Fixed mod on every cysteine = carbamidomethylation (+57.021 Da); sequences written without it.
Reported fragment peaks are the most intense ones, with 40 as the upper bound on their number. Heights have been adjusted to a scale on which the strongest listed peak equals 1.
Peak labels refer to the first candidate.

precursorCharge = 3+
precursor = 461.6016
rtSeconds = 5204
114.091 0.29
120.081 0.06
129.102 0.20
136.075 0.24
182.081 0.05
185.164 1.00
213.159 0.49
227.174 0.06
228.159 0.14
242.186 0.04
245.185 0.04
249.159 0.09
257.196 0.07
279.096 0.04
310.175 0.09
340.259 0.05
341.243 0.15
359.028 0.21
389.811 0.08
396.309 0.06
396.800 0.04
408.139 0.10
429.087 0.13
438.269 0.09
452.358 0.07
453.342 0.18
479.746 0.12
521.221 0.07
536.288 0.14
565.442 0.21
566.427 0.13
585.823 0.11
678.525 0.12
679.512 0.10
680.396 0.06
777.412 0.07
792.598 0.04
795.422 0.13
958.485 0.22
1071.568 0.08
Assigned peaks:
- y1 +Y, 182.08
- y2 +K, 310.18
- y3 +K, 438.27
- y5 +EI, 680.40
- y6 +D, 795.42
- y7 +Y, 958.49
- y7++, 479.75
- y8 +L, 1071.57
- y8++, 536.29
- y9++ +V, 585.82
- b2 +VL, 213.16
- y6-H2O, 777.41
- a2, 185.16
- IK internal, 242.19
- KK internal, 257.20
- YD internal, 279.10
- YDE internal, 408.14
- LYDE internal, 521.22
- immonium Y, 136.08
Proposed sequence: VLVLYDEIKKY, probability 0.99
Chemical formula: C67H107N13O18 | Precursor error: -2.0 ppm | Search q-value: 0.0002 | Precursor neutral mass: 1381.783 Da | Residues the ladder does not order: V1-L2, E7-I8

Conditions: Sample origin: Homo sapiens. Experimental condition: material: prefrontal cortex, sarkosyl-insoluble filament extract; clinical group: FTLD-TDP type C; extract: sarkosyl-insoluble, chymotrypsin digest; fraction: 1. Digest: chymotrypsin. Fragmentation by HCD; spectra measured on Q Exactive Plus.